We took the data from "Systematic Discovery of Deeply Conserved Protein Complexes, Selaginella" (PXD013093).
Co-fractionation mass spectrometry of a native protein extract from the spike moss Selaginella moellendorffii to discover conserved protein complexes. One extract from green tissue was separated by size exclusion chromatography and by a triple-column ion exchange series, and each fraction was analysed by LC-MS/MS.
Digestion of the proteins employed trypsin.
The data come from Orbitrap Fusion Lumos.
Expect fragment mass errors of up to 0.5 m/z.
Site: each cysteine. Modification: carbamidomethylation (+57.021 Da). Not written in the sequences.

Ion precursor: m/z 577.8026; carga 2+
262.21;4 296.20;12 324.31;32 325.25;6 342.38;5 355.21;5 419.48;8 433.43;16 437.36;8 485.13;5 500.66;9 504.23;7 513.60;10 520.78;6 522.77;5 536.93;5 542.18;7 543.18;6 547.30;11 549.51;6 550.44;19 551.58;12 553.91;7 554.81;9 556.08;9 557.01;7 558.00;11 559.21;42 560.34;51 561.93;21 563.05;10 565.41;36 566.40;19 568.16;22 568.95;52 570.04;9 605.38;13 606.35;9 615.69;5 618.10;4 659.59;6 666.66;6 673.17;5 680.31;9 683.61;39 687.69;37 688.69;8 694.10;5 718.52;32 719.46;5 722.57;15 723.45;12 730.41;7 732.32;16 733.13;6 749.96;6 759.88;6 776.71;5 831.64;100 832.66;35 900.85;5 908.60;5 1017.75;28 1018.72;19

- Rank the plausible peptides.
  1. HWILGDGGATK: 99%

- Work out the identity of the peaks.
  {"296.20": "a2", "324.31": "b2", "433.43": "y5", "437.36": "b3", "550.44": "b4", "568.95": "p-18(2+)", "605.38": "y7", "718.52": "y8", "719.46": "y8 M+1", "722.57": "b6", "831.64": "y9", "832.66": "y9 M+1", "1017.75": "y10", "1018.72": "y10 M+1"}